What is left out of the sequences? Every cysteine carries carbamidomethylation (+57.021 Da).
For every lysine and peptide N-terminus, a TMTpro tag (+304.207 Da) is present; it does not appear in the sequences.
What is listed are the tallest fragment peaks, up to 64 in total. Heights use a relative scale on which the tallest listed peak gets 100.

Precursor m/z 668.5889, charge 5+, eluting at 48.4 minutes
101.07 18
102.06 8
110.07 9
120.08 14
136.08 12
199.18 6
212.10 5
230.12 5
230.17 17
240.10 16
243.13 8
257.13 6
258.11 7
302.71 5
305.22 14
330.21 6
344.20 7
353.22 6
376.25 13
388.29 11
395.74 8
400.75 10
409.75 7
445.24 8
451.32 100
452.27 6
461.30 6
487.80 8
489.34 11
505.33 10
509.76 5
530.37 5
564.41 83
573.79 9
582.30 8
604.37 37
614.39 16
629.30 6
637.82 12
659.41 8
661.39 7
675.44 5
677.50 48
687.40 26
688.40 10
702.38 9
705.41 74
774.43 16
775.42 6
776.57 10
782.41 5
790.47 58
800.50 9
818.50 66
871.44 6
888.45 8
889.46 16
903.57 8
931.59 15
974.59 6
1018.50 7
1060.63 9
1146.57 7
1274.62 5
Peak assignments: [(451.32, "y1"), (564.41, "y2"), (677.50, "y3"), (776.57, "y4"), (376.25, "b1"), (489.34, "b2"), (604.37, "b3"), (705.41, "b4"), (818.50, "b5"), (931.59, "b6"), (1060.63, "b7"), (687.40, "b4-18"), (212.10, "int. QT-18"), (230.12, "int. QT"), (240.10, "int. EQ-18"), (243.13, "int. LE"), (257.13, "int. QQ"), (258.11, "int. EQ"), (530.37, "int. PK"), (659.41, "int. PKE"), (889.46, "int. PKEDD"), (1018.50, "int. PKEDDE"), (101.07, "immonium Q"), (102.06, "immonium E"), (305.22, "whole tag")]
Proposed peptide: ALDTLLEQTPKEDDEQQVIIK, probability 0.99
Modifications: only the fixed ones; Elemental formula: C129[13C]21H251N29[15N]6O48; Calculated monoisotopic mass: 3337.8802 Da; Mass error: +8.3 ppm; Matched intensity: 62%; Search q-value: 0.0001; Protein: DmX-like protein 2 (Dmxl2, Q8BPN8); Location: 1810-1830; Taxon: Mus musculus; Observed mass: 3337.908 Da; Order taken from the database: Q8-Q17

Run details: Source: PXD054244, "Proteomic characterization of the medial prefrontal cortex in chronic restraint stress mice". The sample under study is from Mus musculus. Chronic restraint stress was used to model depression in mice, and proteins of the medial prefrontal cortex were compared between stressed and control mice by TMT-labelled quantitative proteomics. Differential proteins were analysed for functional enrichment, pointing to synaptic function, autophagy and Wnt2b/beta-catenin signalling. Sample details: material: medial prefrontal cortex. Proteins were digested with trypsin. Spectra were acquired on Orbitrap Fusion Lumos.